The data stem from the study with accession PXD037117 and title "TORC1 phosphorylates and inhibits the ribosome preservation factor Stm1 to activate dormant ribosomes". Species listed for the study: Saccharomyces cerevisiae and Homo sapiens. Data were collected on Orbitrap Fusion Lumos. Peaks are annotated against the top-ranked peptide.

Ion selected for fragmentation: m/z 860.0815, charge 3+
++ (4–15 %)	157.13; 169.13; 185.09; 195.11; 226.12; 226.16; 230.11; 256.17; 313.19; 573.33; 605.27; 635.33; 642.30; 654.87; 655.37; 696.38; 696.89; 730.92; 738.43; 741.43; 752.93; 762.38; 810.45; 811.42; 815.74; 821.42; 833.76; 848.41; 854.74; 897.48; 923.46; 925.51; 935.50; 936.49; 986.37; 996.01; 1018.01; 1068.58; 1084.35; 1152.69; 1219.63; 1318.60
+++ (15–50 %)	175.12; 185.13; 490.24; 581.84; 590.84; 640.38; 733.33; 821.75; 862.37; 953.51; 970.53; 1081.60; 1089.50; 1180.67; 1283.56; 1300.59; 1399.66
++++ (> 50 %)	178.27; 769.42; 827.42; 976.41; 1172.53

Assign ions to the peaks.
157.13 a2, 175.12 y1, 185.09 internal PS, 185.13 b2, 256.17 b3, 313.19 internal PSK, 490.24 y3, 581.84 b11-H2O 2+, 590.84 b11 2+, 605.27 y4, 640.38 b6, 654.87 b12 2+, 655.37 b12 2+ isotope, 696.38 b13-H3PO4 2+, 696.89 b13-H3PO4 2+ isotope, 733.33 y5, 741.43 a7, 752.93 b14-H3PO4 2+, 769.42 b7, 827.42 p-H3PO4 3+, 862.37 y6, 923.46 b16 2+, 925.51 a9, 935.50 b9-H2O, 936.49 b9-NH3, 953.51 b9, 976.41 y7, 996.01 b18-H3PO4 2+, 1081.60 b10, 1089.50 y8, 1152.69 a11, 1172.53 y9-H3PO4, 1180.67 b11, 1300.59 y10-H3PO4, 1399.66 y11-H3PO4

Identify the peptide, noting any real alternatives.
1. LAALRDEPSKVQT[Phospho]LNEQDWER, probability 99%

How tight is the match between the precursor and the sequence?
By calculation the m/z is 860.0814, which means an error of +0.1 ppm.

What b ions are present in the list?
b2, b3, b6, b7, b9, b10, b11, b12 and b16.